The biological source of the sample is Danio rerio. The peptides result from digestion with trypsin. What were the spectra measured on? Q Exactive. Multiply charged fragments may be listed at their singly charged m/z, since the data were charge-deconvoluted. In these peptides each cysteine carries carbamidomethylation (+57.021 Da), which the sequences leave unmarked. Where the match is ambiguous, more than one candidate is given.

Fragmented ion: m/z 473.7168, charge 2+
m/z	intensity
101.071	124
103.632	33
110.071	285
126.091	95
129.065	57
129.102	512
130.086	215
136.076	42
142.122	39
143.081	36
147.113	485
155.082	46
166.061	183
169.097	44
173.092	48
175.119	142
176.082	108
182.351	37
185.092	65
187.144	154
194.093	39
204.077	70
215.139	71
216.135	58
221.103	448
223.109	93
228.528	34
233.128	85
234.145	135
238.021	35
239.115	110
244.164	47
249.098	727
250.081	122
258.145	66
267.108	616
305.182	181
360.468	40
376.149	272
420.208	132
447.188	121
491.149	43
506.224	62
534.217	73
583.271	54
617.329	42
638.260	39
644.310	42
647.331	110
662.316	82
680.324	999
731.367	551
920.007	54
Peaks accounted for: y1+ +K at 147.113 | y2+ +S at 234.145 | y3+ +A at 305.182 | y4+ +D at 420.208 | y5+ +Y at 583.271 | y6+ +P at 680.324 | b2+ +EH at 267.108 | y1-H2O+ at 129.102 | y1-NH3+ at 130.086 | y2-H2O+ at 216.135 | y6-H2O+ at 662.316 | b2-H2O+ at 249.098 | a2+ at 239.115 | internal PYD at 376.149 | internal PYDA at 447.188 | internal PYDAS at 534.217 | immonium H at 110.071 | immonium Y at 136.076
Proposed sequence: EHPYDASK, probability 0.99
Modifications: none
Monoisotopic mass: 945.4192 Da
Mass error: -0.2 ppm
Matched intensity: 61%